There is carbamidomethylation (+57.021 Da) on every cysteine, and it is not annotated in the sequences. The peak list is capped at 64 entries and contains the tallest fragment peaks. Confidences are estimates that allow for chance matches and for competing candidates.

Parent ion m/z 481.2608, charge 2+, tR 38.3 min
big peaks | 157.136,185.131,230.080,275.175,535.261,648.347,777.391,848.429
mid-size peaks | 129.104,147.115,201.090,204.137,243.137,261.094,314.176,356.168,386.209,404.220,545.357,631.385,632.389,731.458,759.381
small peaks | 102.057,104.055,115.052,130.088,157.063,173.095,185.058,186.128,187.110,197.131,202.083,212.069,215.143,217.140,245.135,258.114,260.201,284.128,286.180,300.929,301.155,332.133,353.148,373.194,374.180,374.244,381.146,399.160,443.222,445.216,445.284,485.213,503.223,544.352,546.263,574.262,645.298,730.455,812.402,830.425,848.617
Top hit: IAELMEAGK (confidence 99%)
PTMs: none
Theoretical neutral mass: 960.4950 Da
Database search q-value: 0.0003
Order not shown by the fragments: none
Assignments:
102.057 → imm E
104.055 → imm M
129.104 → y1-H2O
130.088 → y1-NH3
147.115 → y1
157.136 → a2
173.095 → AE-CO internal
185.131 → b2
186.128 → y2-H2O
187.110 → y2-NH3
201.090 → AE internal
204.137 → y2
215.143 → EL-CO internal
217.140 → LM-CO internal
243.137 → EL internal
245.135 → LM internal
258.114 → EAG internal
261.094 → ME internal
275.175 → y3
286.180 → a3
314.176 → b3
332.133 → MEA internal
356.168 → ELM-H2O internal
374.180 → ELM internal
386.209 → y4-H2O
404.220 → y4
445.216 → AELM internal
503.223 → ELME internal
535.261 → y5
648.347 → y6
759.381 → y7-H2O
777.391 → y7
830.425 → y8-H2O
848.429 → y8

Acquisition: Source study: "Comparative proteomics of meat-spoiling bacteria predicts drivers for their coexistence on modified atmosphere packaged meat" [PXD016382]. Recorded for this sample: material: bacterial cells; medium: meat simulation medium; time: exponential growth phase. Proteolytic enzyme: trypsin. Instrument: Q Exactive HF-X, HCD.